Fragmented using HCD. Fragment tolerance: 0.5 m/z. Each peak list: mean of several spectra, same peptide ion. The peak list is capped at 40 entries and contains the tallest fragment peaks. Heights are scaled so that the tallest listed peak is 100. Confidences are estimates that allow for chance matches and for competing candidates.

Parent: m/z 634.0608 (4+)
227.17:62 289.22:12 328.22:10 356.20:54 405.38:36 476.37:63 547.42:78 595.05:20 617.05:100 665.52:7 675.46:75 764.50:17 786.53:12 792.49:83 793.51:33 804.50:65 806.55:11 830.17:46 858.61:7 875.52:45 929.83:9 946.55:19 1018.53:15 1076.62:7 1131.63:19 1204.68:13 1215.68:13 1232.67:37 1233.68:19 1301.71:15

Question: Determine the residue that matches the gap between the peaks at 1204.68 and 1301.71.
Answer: The residue mass of proline (P) is 97.05, which matches the gap of 97.03.

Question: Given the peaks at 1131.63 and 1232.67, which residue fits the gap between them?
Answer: The difference is 101.04, which corresponds to threonine (T), residue mass 101.05.

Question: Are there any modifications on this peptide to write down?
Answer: No modification to report.

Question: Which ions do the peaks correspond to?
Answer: 405.38 -> y3 +VMR | 476.37 -> y4 +A | 547.42 -> y5 +A | 675.46 -> y6 +Q | 804.50 -> y7 +E | 875.52 -> y8 +A | 946.55 -> y9 +A | 1204.68 -> y11 +EE | 1301.71 -> y12 +P | 792.49 -> b8 | 1018.53 -> b10 +PE | 1131.63 -> b11 +L | 1232.67 -> b12 +T | 617.05 -> b12++ | 665.52 -> b13++ +P | 830.17 -> b16++ +EEA | 929.83 -> b18++ +AE | 289.22 -> y2-NH3 | 858.61 -> y8-NH3 | 1215.68 -> b12-NH3 | 764.50 -> a8 | 793.51 -> b8 isotope | 1233.68 -> b12 isotope

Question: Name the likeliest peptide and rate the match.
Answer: RQHGAGGQPELTPEEAAEQAAVMR
Confidence: firm, 99%
Alternative assignments: none close

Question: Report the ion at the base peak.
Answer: The peak at m/z 617.05 is assigned to b12++, which represents the first 12 residues (RQHGAGGQPELT), charge 2+.

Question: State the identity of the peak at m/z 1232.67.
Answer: The ion observed at m/z 1232.67 is b12. It represents the first 12 residues (RQHGAGGQPELT), charge 1+.

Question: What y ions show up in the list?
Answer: y3, y4, y5, y6, y7, y8, y9, y11 and y12.